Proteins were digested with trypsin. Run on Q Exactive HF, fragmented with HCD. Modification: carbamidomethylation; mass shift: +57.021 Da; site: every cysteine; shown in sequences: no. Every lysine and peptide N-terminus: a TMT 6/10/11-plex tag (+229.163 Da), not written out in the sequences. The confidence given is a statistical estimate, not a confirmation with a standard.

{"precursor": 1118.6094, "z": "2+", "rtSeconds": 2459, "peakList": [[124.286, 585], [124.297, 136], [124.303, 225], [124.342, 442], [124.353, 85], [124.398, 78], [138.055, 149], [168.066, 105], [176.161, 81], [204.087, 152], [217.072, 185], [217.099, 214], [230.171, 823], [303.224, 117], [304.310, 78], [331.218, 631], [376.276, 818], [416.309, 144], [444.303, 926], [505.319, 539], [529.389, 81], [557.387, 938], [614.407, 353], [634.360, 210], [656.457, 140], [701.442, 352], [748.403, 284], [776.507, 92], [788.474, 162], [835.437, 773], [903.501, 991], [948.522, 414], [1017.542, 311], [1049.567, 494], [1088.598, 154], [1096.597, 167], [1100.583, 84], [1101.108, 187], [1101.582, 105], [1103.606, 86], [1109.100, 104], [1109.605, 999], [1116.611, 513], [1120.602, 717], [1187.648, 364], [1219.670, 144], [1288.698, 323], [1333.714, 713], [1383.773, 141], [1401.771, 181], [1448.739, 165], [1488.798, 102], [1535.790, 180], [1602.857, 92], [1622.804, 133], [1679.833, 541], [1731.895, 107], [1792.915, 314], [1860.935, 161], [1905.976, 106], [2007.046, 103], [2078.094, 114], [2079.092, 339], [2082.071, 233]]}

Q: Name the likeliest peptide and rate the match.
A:
#1 TILGSSDNVATLSNEEK - very strong, 99%

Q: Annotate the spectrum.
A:
  230.171 whole tag
  303.224 a1
  331.218 b1
  376.276 y1
  416.309 a2
  444.303 b2
  505.319 y2
  529.389 a3
  557.387 b3
  614.407 b4
  634.360 y3
  701.442 b5
  748.403 y4
  788.474 b6
  835.437 y5
  903.501 b7
  948.522 y6
  1017.542 b8
  1049.567 y7
  1109.605 p-H2O^2
  1116.611 b9
  1120.602 y8
  1187.648 b10
  1219.670 y9
  1288.698 b11
  1333.714 y10
  1383.773 b12-H2O
  1401.771 b12
  1448.739 y11
  1488.798 b13
  1535.790 y12
  1602.857 b14
  1622.804 y13
  1679.833 y14
  1731.895 b15
  1792.915 y15
  1860.935 b16
  1905.976 y16

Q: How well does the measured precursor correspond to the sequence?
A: Using the theoretical m/z of 1118.6073, one obtains an error of +1.9 ppm.